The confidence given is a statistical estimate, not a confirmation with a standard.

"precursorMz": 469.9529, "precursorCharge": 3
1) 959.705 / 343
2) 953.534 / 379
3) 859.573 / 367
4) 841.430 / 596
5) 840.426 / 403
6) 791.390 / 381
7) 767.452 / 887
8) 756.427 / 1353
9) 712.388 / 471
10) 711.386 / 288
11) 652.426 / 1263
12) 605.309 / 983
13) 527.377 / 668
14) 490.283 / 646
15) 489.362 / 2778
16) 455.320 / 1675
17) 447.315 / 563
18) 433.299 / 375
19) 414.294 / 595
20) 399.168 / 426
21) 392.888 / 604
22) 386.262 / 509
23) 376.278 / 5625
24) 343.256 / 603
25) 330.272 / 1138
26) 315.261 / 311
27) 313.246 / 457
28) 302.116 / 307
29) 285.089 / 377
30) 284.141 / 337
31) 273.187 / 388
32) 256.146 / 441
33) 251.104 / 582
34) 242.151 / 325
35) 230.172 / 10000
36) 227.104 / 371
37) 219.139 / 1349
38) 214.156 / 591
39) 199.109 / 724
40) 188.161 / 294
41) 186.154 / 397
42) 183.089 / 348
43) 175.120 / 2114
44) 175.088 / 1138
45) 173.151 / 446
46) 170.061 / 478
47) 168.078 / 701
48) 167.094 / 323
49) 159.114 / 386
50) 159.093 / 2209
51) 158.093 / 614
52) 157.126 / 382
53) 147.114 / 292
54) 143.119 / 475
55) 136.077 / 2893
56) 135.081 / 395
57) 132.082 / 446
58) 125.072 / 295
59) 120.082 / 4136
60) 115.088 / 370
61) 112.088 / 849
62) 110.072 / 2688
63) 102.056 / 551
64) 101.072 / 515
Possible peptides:
1) K[TMT6plex]PWDYLK[TMT6plex] (very likely, 85%)
2) other (long shot, 15%)
Formula: C63[13C]8H108N12[15N]2O15
Calculated mass: 1406.8328 Da
Precursor error: +2.9 ppm
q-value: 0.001
From protein: ABC transporter substrate-binding protein (H16_A3660, Q0K5K4)
Protein positions: 372-378
Peak annotations:
136.08: imm(Y)
159.09: imm(W)
230.17: cleaved tag
330.27: a1
376.28: y1
399.17: int PWD
455.32: b2
489.36: y2
652.43: y3
756.43: b4
767.45: y4
953.53: y5

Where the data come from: The sample is from Cupriavidus necator H16. Sample conditions: strain: H16; material: cells. Peptides were produced with trypsin as the protease. MS/MS acquired on Q Exactive. The software merged each recognised isotope cluster into one peak at charge 1.